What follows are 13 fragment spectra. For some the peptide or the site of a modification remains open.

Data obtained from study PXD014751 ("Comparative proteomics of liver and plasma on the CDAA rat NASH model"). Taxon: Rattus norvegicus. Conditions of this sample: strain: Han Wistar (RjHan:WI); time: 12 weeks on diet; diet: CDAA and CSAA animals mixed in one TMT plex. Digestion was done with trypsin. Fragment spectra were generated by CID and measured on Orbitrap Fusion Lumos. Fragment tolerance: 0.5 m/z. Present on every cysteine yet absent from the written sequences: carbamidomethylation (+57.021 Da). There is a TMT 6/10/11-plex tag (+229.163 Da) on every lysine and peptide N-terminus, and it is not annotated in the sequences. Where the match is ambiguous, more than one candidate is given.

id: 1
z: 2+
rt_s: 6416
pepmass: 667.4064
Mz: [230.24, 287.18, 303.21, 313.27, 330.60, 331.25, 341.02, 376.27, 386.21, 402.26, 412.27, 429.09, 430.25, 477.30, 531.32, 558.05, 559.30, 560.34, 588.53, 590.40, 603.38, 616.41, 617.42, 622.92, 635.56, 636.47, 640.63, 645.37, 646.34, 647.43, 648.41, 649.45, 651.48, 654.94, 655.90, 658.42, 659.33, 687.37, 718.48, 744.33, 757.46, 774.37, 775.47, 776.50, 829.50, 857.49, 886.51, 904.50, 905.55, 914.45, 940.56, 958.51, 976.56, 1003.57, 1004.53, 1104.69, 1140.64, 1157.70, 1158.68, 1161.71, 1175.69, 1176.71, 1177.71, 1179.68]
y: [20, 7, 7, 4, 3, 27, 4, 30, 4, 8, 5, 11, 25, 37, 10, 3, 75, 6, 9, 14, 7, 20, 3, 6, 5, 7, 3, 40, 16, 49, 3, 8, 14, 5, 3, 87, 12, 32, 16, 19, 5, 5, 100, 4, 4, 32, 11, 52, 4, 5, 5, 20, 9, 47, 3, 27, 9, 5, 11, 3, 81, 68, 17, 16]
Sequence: TVEGAGLTK (99%)
Assigned peaks:
a1: 303.21
b1: 331.25
y1: 376.27
a2: 402.26
b2-H2O: 412.27
b2: 430.25
y2: 477.30
a3: 531.32
b3: 559.30
b3 isotope: 560.34
y3: 590.40
b4: 616.41
b4 isotope: 617.42
y4: 647.43
y4 isotope: 648.41
p-H2O 2+: 658.42
b5: 687.37
y5: 718.48
b6: 744.33
y6-H2O: 757.46
y6: 775.47
y6 isotope: 776.50
a7: 829.50
b7: 857.49
y7-H2O: 886.51
y7: 904.50
y7 isotope: 905.55
b8-H2O: 940.56
b8: 958.51
y8: 1003.57
y8 isotope: 1004.53

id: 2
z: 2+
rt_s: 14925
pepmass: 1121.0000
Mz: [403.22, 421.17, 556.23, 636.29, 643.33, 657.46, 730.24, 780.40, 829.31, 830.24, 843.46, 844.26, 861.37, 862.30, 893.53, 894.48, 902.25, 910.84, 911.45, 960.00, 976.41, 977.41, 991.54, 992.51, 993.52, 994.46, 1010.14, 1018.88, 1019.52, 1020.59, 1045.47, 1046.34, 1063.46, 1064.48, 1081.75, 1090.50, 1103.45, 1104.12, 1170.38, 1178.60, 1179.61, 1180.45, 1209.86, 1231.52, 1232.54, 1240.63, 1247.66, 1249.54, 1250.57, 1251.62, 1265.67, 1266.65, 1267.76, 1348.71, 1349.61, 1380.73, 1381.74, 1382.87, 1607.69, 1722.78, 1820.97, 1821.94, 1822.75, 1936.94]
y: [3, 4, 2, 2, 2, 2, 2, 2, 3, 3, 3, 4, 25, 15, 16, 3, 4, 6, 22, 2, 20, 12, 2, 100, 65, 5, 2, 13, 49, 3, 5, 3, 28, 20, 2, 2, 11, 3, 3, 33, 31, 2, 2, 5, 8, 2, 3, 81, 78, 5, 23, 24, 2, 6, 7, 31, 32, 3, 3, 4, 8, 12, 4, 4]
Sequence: GAFCDLVWSDPEDVDTW (90%)
Assigned peaks:
y3-H2O: 403.22
y3: 421.17
b5: 780.40
y7-H2O: 843.46
y7: 861.37
y7 isotope: 862.30
b6: 893.53
b6 isotope: 894.48
y8: 976.41
y8 isotope: 977.41
b7: 992.51
b7 isotope: 993.52
y9-H2O: 1045.47
y9-H2O isotope: 1046.34
y9: 1063.46
y9 isotope: 1064.48
b8: 1178.60
y10-H2O: 1231.52
b9-H2O: 1247.66
y10: 1249.54
y10 isotope: 1250.57
b9: 1265.67
y11: 1348.71
b10: 1380.73
b10 isotope: 1381.74
b14: 1820.97
y16-H2O: 1936.94

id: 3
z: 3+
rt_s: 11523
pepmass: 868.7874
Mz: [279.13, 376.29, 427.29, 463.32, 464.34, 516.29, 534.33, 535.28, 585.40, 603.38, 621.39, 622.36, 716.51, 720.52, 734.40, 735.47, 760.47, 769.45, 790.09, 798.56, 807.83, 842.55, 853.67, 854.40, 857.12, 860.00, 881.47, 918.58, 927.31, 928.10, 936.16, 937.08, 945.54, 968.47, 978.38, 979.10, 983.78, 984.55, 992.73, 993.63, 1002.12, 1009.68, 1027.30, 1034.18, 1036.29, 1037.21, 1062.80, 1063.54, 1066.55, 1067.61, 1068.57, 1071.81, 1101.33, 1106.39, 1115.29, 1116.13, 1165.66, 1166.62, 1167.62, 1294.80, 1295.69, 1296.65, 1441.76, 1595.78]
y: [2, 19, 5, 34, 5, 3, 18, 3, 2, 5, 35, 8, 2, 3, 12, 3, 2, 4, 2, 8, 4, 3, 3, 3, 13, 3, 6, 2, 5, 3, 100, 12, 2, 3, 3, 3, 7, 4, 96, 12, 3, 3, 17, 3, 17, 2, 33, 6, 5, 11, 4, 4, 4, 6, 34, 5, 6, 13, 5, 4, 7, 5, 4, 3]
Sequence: LGEDN[Ammonia-loss]INVVEGNEQFISASK (50%); LGEDNIN[Ammonia-loss]VVEGNEQFISASK (15%)
Assigned peaks (top candidate):
y1: 376.29
y2: 463.32
y2 isotope: 464.34
y3-H2O: 516.29
y3: 534.33
y3 isotope: 535.28
y4-H2O: 603.38
y4: 621.39
y4 isotope: 622.36
y5-H2O: 716.51
y5: 734.40
y5 isotope: 735.47
y12-H2O 2+: 760.47
y12 2+: 769.45
b13 2+: 798.56
b6: 854.40
y6: 881.47
b15 2+: 936.16
b7: 968.47
b16 2+: 992.73
y7: 1009.68
b17-H2O 2+: 1027.30
b17 2+: 1036.29
b18-H2O 2+: 1062.80
b8: 1067.61
b8 isotope: 1068.57
b19 2+: 1115.29
b9: 1166.62
b9 isotope: 1167.62
b10: 1295.69
b10 isotope: 1296.65
b13: 1595.78

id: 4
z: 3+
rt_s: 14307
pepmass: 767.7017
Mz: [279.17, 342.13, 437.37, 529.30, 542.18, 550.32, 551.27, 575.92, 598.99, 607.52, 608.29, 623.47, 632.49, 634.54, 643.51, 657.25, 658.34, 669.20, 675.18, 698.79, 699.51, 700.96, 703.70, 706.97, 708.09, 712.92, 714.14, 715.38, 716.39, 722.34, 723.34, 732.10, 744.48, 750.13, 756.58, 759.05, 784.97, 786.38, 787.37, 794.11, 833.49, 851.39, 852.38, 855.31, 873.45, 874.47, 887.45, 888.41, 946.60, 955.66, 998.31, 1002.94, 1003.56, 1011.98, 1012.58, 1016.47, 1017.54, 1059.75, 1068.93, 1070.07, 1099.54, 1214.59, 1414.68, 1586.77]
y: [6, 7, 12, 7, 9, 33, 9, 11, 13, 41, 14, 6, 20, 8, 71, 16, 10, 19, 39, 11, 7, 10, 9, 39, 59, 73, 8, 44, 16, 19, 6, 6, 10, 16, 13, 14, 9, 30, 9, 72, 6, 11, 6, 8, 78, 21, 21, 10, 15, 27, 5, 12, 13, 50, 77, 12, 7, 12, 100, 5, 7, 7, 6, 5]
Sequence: IGEEQSPEDAEDGPPELLF (90%)
Assigned peaks:
y2: 279.17
b6 2+: 437.37
b3: 529.30
b8 2+: 550.32
b9-H2O 2+: 598.99
b9 2+: 607.52
b10-H2O 2+: 634.54
b10 2+: 643.51
b11-H2O 2+: 698.79
b11 2+: 708.09
y6: 715.38
y6 isotope: 716.39
b12-H2O 2+: 756.58
b13-H2O 2+: 784.97
b5: 786.38
b5 isotope: 787.37
b13 2+: 794.11
b14-H2O 2+: 833.49
b6-H2O: 855.31
b6: 873.45
b6 isotope: 874.47
y8: 887.45
y8 isotope: 888.41
b16-H2O 2+: 946.60
b16 2+: 955.66
b17-H2O 2+: 1002.94
b17 2+: 1011.98
y9: 1016.47
y9 isotope: 1017.54
b18-H2O 2+: 1059.75
b18 2+: 1068.93
b8: 1099.54
b9: 1214.59
b11: 1414.68
b13: 1586.77

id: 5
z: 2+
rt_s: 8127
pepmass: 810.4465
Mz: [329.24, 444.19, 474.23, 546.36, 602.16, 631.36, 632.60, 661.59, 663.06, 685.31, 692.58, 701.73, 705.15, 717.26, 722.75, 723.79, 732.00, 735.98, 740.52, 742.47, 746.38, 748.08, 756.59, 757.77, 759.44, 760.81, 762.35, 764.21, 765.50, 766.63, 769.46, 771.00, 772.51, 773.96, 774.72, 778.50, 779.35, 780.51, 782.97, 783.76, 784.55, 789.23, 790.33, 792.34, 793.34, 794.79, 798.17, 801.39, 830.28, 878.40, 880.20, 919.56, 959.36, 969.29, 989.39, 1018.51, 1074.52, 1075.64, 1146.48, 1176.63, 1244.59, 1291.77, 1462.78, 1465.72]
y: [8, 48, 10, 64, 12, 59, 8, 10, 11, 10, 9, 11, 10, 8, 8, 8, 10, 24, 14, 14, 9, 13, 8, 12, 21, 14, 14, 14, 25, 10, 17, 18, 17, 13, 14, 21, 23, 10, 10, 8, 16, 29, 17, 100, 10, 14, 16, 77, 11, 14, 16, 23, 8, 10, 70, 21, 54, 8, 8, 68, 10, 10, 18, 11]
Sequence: VDGTVEEDLGK (99%)
Assigned peaks:
b1: 329.24
b2: 444.19
y3: 546.36
p-H2O 2+: 801.39
b6: 830.28
y6: 919.56
b7: 959.36
y7: 1018.51
b8: 1074.52
b8 isotope: 1075.64
y9: 1176.63
b10: 1244.59
y10: 1291.77

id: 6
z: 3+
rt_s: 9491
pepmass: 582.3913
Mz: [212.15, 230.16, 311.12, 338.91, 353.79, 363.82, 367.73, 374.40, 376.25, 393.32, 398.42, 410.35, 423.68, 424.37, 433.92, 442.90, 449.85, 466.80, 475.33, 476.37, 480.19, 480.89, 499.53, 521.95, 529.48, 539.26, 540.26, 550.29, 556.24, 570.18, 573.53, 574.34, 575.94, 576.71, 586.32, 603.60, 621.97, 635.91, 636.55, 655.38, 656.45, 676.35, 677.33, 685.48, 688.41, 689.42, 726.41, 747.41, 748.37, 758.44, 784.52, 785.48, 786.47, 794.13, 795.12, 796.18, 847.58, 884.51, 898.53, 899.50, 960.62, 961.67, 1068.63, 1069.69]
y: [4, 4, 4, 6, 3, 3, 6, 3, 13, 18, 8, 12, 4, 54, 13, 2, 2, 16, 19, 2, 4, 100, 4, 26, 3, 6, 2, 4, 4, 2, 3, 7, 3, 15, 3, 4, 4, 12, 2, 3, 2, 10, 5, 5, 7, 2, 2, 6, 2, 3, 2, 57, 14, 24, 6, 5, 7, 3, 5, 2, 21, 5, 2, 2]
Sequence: KFIIPNVVK (99%)
Assigned peaks:
b2 2+: 367.73
y1: 376.25
y5 2+: 393.32
b3 2+: 424.37
y2: 475.33
y2 isotope: 476.37
b4 2+: 480.89
b5 2+: 529.48
y3: 574.34
p-H2O 3+: 576.71
b6 2+: 586.32
b7 2+: 635.91
b8-H2O 2+: 676.35
b8 2+: 685.48
y4: 688.41
y4 isotope: 689.42
y5: 785.48
y5 isotope: 786.47
b3: 847.58
y6: 898.53
y6 isotope: 899.50
b4: 960.62
b4 isotope: 961.67

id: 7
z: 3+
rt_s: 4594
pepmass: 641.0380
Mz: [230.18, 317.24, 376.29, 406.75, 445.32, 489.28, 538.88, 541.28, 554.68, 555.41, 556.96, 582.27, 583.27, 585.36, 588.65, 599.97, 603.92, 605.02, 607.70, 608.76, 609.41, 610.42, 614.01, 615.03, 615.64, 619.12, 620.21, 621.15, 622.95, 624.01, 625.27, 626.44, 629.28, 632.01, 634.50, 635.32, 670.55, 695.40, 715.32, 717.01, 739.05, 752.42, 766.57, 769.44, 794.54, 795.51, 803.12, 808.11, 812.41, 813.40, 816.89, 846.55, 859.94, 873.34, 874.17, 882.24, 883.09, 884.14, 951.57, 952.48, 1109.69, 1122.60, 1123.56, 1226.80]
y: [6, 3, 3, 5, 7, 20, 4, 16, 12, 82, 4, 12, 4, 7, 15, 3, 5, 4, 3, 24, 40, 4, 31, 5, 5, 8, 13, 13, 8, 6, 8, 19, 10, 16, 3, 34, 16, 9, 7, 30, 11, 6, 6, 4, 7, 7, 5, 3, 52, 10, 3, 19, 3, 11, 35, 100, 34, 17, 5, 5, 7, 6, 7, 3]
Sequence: SQHLGKPPEVTNR (99%)
Assigned peaks:
b1: 317.24
y7 2+: 406.75
b2: 445.32
y4: 489.28
b6 2+: 555.41
b3: 582.27
b3 isotope: 583.27
y8 2+: 585.36
b7 2+: 603.92
y9 2+: 614.01
p-H2O 3+: 635.32
y10 2+: 670.55
b4: 695.40
y6: 715.32
b9 2+: 717.01
y11 2+: 739.05
b5: 752.42
b10 2+: 766.57
y12 2+: 803.12
y7: 812.41
y7 isotope: 813.40
b11 2+: 816.89
b12 2+: 874.17
b6: 1109.69
y9: 1226.80

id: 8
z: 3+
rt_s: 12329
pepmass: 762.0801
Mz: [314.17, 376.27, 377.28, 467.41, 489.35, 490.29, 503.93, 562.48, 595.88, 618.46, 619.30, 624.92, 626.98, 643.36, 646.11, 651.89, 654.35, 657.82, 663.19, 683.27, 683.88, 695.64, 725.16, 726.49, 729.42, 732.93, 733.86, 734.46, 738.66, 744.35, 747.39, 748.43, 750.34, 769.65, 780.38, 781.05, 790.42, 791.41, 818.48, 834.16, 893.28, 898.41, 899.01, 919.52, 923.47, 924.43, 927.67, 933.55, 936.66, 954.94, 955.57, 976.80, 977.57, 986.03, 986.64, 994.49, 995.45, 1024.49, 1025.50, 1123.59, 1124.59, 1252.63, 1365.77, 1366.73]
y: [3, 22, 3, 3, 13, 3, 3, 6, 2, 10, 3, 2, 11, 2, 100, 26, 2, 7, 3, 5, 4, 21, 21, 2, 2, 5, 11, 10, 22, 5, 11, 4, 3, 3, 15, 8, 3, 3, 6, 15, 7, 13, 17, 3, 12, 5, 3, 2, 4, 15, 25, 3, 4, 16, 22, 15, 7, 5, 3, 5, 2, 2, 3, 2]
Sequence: FSSGETSVVELTAEELK (90%)
Assigned peaks:
y1: 376.27
y2: 489.35
y2 isotope: 490.29
b9 2+: 562.48
y3: 618.46
y3 isotope: 619.30
b10 2+: 626.98
b12-H2O 2+: 725.16
y4-H2O: 729.42
b12 2+: 733.86
y4: 747.39
y4 isotope: 748.43
y5: 818.48
b14 2+: 834.16
b15 2+: 898.41
y6: 919.52
b16 2+ or y16 2+: 954.94
b8: 1024.49
b8 isotope: 1025.50
b9: 1123.59
b9 isotope: 1124.59
b10: 1252.63
b11: 1365.77
b11 isotope: 1366.73

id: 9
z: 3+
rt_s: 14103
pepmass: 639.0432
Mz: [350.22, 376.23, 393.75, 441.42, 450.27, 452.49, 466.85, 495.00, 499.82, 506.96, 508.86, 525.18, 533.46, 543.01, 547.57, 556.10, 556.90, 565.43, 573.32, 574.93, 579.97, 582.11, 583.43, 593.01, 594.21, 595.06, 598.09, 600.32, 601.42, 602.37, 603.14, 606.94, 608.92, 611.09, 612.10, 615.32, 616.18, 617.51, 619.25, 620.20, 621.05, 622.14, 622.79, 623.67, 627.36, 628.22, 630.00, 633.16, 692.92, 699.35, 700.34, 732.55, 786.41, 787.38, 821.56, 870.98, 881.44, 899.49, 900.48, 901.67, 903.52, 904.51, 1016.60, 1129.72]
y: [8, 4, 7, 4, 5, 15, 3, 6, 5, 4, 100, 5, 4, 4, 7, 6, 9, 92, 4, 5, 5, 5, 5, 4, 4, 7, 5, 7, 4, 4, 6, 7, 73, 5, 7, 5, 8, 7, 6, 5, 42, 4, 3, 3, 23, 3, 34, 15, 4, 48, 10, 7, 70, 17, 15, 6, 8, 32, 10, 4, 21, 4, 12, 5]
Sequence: YLLLGNLLSPDNVVR (99%)
Assigned peaks:
y6 2+: 350.22
y7 2+: 393.75
y8 2+: 450.27
b6 2+: 452.49
y9 2+: 506.96
b7 2+: 508.86
b8 2+: 565.43
b9 2+: 608.92
p-H2O 3+: 633.16
y6: 699.35
y6 isotope: 700.34
b4: 732.55
y7: 786.41
y7 isotope: 787.38
b13 2+: 821.56
b14 2+: 870.98
y8-H2O: 881.44
y8: 899.49
y8 isotope: 900.48
b6: 903.52
b6 isotope: 904.51
b7: 1016.60
b8: 1129.72

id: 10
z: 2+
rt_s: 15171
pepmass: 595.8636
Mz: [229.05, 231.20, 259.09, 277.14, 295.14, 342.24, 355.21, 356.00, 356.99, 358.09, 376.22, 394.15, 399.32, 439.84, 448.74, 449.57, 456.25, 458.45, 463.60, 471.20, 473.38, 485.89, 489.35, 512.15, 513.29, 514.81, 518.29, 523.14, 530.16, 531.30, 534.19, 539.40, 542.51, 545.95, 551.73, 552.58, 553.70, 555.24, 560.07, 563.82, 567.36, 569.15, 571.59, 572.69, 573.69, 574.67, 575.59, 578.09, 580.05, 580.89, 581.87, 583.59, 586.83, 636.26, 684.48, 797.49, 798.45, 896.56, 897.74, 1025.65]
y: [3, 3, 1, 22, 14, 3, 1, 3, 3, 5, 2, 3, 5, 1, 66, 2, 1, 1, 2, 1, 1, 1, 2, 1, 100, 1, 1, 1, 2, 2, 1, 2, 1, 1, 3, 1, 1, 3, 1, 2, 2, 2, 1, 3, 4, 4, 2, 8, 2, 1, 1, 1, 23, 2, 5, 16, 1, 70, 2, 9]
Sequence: IIVELVEF (99%)
Assigned peaks:
y2-H2O: 277.14
y2: 295.14
y3: 394.15
b3: 555.24
p-H2O 2+: 586.83
b4: 684.48
b5: 797.49
b5 isotope: 798.45
b6: 896.56
b6 isotope: 897.74
b7: 1025.65

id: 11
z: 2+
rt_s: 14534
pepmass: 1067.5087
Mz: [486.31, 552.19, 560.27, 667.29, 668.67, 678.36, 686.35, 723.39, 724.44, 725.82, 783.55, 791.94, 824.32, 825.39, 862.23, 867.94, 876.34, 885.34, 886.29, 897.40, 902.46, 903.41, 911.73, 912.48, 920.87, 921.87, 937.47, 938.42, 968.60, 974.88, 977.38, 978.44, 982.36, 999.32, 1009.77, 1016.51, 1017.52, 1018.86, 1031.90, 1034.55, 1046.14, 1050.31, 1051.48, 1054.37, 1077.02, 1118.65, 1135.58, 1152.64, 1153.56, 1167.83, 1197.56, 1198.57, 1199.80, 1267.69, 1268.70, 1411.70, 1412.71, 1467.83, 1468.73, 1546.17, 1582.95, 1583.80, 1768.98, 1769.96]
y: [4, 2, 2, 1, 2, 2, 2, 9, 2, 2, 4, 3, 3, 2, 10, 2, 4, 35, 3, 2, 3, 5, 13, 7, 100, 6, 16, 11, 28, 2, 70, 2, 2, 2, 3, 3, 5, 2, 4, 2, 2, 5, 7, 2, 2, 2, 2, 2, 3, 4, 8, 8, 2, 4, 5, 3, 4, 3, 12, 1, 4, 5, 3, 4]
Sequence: DTNYTLNTDSLDWALY (99%)
Assigned peaks:
y4: 552.19
b3: 560.27
y5: 667.29
b4: 723.39
b4 isotope: 724.44
b5: 824.32
b5 isotope: 825.39
b6: 937.47
b6 isotope: 938.42
y8: 982.36
b7-NH3: 1034.55
b7: 1051.48
b8-NH3: 1135.58
b8: 1152.64
y10: 1197.56
b9: 1267.69
y12: 1411.70
b11: 1467.83
b12: 1582.95
b13: 1768.98
b13 isotope: 1769.96

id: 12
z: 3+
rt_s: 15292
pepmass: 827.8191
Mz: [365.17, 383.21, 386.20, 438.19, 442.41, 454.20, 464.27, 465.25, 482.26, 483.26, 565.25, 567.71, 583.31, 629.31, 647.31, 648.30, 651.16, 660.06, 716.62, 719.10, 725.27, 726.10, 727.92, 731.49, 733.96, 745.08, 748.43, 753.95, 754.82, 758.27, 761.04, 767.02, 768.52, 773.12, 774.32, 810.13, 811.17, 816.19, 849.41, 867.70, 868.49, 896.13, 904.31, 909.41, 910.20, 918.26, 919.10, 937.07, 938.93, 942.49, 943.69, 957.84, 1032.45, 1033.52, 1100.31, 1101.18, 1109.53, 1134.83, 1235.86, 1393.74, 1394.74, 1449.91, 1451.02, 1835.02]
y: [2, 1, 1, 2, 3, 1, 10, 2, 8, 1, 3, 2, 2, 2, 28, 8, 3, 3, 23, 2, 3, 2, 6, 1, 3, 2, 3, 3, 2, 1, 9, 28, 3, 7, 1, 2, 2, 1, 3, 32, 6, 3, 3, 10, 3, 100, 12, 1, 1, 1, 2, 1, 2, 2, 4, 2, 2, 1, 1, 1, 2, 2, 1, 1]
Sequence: LVPLQIQLTTLGNLTPPSTVF (90%)
Assigned peaks:
b2: 442.41
y6-H2O: 629.31
y6: 647.31
y6 isotope: 648.30
b10-H2O 2+: 660.06
b11-H2O 2+: 716.62
y7: 748.43
b12 2+: 753.95
b14 2+: 867.70
b15-H2O 2+: 909.41
b15 2+: 918.26
b19-H2O 2+: 1100.31
b19 2+: 1109.53
b11: 1449.91
b11 isotope: 1451.02

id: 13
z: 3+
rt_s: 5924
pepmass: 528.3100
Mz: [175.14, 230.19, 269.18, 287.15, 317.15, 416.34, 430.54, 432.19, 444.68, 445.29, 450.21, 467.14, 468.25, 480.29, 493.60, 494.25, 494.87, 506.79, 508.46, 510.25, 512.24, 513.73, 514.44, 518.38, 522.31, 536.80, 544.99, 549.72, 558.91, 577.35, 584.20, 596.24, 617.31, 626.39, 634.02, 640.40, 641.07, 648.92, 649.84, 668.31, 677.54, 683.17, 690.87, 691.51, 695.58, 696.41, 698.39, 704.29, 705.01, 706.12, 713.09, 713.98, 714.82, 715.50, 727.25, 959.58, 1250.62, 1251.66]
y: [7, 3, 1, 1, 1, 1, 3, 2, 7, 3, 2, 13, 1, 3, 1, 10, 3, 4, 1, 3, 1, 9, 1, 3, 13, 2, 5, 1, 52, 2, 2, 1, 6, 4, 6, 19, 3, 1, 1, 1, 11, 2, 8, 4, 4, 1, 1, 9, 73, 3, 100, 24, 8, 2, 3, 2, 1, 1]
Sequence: SLTKVEYER (99%)
Assigned peaks:
y1: 175.14
b2: 430.54
b4 2+: 444.68
y3-NH3: 450.21
y3: 467.14
y3 isotope: 468.25
b5 2+: 494.25
p-H2O 3+: 522.31
b6 2+: 558.91
y7 2+: 577.35
y4: 596.24
y8 2+: 634.02
b7 2+: 640.40
b8 2+: 705.01